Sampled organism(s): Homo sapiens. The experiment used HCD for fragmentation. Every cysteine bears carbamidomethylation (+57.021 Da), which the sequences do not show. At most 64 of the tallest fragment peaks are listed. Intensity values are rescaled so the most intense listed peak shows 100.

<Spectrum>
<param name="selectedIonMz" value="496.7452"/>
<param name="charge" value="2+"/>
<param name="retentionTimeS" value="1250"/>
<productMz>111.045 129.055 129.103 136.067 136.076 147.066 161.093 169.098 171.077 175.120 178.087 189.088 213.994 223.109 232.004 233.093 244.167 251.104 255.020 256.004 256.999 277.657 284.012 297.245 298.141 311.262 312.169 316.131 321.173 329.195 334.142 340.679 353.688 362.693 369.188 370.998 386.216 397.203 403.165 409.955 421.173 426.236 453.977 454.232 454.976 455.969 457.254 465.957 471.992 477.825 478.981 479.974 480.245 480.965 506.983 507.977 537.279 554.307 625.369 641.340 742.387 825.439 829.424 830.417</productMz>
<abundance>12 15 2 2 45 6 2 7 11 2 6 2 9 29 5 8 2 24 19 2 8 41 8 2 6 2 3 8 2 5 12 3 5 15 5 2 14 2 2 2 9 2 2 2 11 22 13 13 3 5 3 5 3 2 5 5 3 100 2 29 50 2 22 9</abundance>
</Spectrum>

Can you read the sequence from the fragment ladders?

The precursor's neutral mass is 991.476 Da, given m/z 496.7452 and charge 2+.

y series, C-terminal residue first, counted from water plus a proton (19.018):
y1 175.120: +156.102 = R
y3 329.195: +154.075 = a gap, perhaps G + P
y4 386.216: +57.021 = G
y5 457.254: +71.038 = A
y6 554.307: +97.053 = P
y7 641.340: +87.033 = S
y8 742.387: +101.047 = T
y9 829.424: +87.037 = S
From the final y ion to the whole peptide (MH+): 163.06 = Y

From these steps alone: YSTSPAG(154.075 Da)R.

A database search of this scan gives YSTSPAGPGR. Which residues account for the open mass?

154.075 Da is PG, whose residues add up to 154.074.
Calculated mass 991.472 Da; observed 991.476 Da.

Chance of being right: 99%
Explained peaks: 136.076 [imm(Y)], 161.093 [int. ST-CO], 169.098 [int. PA], 171.077 [int. ST-H2O], 175.120 [y1], 189.088 [int. ST], 223.109 [a2], 233.093 [b2-H2O], 251.104 [b2], 277.657 [y6++], 312.169 [y3-NH3], 321.173 [y7++], 329.195 [y3], 334.142 [b3-H2O], 362.693 [y8-H2O++], 369.188 [y4-NH3], 386.216 [y4], 421.173 [b4-H2O], 457.254 [y5], 537.279 [y6-NH3], 554.307 [y6], 641.340 [y7], 742.387 [y8], 829.424 [y9]